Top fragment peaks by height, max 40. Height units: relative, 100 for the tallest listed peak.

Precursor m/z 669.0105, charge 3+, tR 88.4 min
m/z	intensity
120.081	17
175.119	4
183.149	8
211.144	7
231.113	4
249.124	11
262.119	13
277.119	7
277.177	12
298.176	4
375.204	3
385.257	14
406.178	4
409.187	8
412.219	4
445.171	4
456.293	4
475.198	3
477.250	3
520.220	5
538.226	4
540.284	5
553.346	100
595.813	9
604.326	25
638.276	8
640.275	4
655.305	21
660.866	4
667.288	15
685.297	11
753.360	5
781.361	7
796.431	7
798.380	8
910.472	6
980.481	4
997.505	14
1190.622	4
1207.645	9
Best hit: EFFNFLPLSNQDPAPIR - very high
Chemical formula: C94H137N23O26
Explained intensity: 92%
Backbone bonds with an ion: 11 of 16
Species: Rattus norvegicus
Observed mass: 2004.010 Da
Interpreted peaks: imm F = 120.081, y1 = 175.119, internal LP-CO = 183.149, internal LP = 211.144, a2 = 249.124, internal FN = 262.119, b2 = 277.119, y5 2+ = 277.177, internal PLS = 298.176, internal NFL = 375.204, y3 = 385.257, b3-H2O = 406.178, internal FFN = 409.187, internal PLSN = 412.219, internal SNQD = 445.171, y4 = 456.293, b4-H2O = 520.220, b4 = 538.226, y5 = 553.346, y11-NH3 2+ = 595.813, y11 2+ = 604.326, internal PLSNQD = 655.305, y12 2+ = 660.866, b5-H2O = 667.288, b5 = 685.297, b6-NH3 = 781.361, y7 = 796.431, b6 = 798.380, y8 = 910.472, y9-NH3 = 980.481, y9 = 997.505, y11-NH3 = 1190.622, y11 = 1207.645

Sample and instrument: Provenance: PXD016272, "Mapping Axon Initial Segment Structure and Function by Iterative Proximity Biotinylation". The sample under study is from Rattus norvegicus. Sample conditions: strain: Sprague-Dawley; material: primary hippocampal neurons; extract: streptavidin pull-down of biotinylated proteins. The peptides result from digestion with trypsin. The peptide ions were fragmented by HCD.